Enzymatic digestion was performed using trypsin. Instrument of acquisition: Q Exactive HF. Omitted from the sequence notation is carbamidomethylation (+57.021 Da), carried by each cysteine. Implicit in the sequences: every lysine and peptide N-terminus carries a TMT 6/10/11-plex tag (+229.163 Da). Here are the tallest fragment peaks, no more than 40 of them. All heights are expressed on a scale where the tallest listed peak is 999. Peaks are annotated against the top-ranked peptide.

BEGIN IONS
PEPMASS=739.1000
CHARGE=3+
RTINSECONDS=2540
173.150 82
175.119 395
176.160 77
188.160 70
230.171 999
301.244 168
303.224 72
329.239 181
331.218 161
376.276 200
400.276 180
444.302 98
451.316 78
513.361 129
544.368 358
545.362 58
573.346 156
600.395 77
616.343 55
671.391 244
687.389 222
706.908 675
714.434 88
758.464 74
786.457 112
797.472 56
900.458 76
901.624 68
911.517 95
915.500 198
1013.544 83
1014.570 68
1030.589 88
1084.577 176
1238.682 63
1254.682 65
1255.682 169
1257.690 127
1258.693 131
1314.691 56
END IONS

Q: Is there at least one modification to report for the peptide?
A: No reportable modification.

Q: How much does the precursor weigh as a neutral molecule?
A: Using (m/z − 1.00728) × 3, the mass is 2214.278 Da.

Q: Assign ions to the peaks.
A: 376.276 [y1 +K]; 544.368 [y3 +PA]; 901.624 [y4 +K]; 451.316 [y4²⁺]; 331.218 [b1 +T]; 444.302 [b2 +L]; 573.346 [b3 +E]; 687.389 [b4 +N]; 786.457 [b5 +V]; 915.500 [b6 +E]; 1014.570 [b7 +V]; 706.908 [y9-NH3²⁺]; 911.517 [b13-H2O²⁺]; 303.224 [a1]; 758.464 [a5]; 230.171 [intact tag]

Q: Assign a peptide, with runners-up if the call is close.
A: TLENVEVNGEKPAK (highly likely)

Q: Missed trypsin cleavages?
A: No.

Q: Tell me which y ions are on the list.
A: y1, y3 and y4.

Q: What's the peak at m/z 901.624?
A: m/z 901.624 is due to y4, that is, the last 4 residues (KPAK), charge 1+.

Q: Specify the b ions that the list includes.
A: b1, b2, b3, b4, b5, b6 and b7.